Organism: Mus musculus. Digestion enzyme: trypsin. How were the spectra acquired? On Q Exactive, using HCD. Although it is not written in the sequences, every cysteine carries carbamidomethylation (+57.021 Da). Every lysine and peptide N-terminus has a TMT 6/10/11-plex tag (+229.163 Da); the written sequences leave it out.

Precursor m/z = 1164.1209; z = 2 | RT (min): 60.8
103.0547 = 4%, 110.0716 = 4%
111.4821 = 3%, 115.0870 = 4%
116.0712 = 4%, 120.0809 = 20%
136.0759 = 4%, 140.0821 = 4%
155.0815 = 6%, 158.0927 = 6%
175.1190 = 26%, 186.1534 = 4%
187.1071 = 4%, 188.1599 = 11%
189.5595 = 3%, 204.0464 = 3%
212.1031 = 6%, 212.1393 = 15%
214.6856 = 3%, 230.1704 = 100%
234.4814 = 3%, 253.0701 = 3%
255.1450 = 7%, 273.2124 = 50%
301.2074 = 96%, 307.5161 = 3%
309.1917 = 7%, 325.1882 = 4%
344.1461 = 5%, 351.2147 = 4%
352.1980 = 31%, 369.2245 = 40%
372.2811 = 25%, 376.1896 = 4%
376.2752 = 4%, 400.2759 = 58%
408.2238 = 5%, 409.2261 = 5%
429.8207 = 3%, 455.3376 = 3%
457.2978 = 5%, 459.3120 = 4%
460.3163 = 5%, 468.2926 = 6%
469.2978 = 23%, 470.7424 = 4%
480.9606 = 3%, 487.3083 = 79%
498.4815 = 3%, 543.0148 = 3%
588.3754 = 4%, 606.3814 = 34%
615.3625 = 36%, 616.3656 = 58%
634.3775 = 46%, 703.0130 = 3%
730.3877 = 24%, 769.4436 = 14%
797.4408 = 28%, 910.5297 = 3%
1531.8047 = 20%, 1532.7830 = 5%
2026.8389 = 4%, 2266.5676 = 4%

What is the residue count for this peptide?
19 residues in total.

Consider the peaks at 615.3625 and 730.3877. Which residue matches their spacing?
Difference 115.0252, in line with aspartate (D) (residue mass 115.0269).

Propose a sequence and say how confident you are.
AVSFYPGGLTFLDDFVPPR
Probability: 0.99

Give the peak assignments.
175.1190	y1 +R
369.2245	y3 +PP
468.2926	y4 +V
615.3625	y5 +F
730.3877	y6 +D
301.2074	b1 +A
400.2759	b2 +V
487.3083	b3 +S
634.3775	b4 +F
797.4408	b5 +Y
158.0927	y1-NH3
255.1450	y2-NH3
351.2147	y3-H2O
352.1980	y3-NH3
469.2978	b3-H2O
616.3656	b4-H2O
273.2124	a1
372.2811	a2
459.3120	a3
606.3814	a4
769.4436	a5
155.0815	internal PG
187.1071	internal VS
212.1031	internal PGG
325.1882	internal PGGL
344.1461	internal LDD
376.1896	internal FLD
120.0809	imm(F)
136.0759	imm(Y)
230.1704	intact tag

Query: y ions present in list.
y1, y3, y4, y5 and y6.

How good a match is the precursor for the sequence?
We calculate m/z 1164.1173, so the error is +3.1 ppm.

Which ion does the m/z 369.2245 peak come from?
Peak m/z 369.2245 -> y3: the last 3 residues (PPR), charge 1+.